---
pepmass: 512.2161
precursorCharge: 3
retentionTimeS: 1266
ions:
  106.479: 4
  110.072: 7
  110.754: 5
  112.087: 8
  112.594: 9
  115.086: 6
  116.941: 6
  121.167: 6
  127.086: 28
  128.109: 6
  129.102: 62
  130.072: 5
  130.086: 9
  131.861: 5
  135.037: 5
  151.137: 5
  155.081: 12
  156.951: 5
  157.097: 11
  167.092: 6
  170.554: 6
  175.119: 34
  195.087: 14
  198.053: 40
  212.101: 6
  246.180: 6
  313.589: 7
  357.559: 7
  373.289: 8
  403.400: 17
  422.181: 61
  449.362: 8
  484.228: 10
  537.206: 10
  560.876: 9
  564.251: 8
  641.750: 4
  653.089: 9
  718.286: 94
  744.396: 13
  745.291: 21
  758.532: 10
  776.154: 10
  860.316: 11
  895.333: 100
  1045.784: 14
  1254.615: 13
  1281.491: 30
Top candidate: VGPDDRPTC(+57.02)DC(+57.02)SR (0.99)
Modified residues: carbamidomethylation on C9 and carbamidomethylation on C11
Molecular formula: C58H95N21O24S2
Explained intensity: 57%
Bond coverage: 7 of 12
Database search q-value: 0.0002
Precursor neutral mass: 1533.626 Da
Labelled peaks:
ion	m/z
imm(R-NH3)	112.09
internal GP-CO	127.09
a2	129.10
internal GP	155.08
b2	157.10
y1	175.12
y3	422.18
y4	537.21
y12++	718.29
y7	895.33
y10	1281.49

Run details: The sample is from Schistosoma mansoni. Sample details: material: esophageal fragment of adult worm; time: adult, 45 days after mouse infection. The digest was prepared with trypsin. MS instrument: Q Exactive HF.